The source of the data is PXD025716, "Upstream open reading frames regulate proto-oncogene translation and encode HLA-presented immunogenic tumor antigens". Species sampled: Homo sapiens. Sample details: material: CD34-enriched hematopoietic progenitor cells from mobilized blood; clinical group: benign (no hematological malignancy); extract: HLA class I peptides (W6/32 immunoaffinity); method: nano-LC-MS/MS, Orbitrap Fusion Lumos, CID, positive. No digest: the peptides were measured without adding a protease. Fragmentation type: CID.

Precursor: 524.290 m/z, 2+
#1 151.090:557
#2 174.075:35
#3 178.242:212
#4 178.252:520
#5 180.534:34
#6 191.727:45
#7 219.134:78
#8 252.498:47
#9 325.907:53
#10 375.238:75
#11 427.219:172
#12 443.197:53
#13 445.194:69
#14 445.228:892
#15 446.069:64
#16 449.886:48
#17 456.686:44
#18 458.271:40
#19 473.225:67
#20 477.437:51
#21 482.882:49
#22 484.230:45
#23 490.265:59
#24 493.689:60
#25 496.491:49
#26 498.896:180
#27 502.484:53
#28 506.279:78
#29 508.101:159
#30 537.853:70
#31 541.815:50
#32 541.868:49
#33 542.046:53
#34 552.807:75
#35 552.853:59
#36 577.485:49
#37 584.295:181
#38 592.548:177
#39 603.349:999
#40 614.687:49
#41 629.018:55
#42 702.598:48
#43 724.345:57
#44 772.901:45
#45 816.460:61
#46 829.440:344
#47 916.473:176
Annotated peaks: 603.35 is b(5); 445.23 is y(4); 829.44 is b(7); 916.47 is b(8); 427.22 is y(4)-H2O; 219.13 is y(2); 375.24 is b(3); 490.27 is b(4)
Assignment: KVFDLPESL
Posterior probability: 0.99
Theoretical neutral mass: 1046.5648 Da; Matched intensity: 43%; Cleavages seen: 5 of 8; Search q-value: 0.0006; Order taken from the database: K1-F3, P6-E7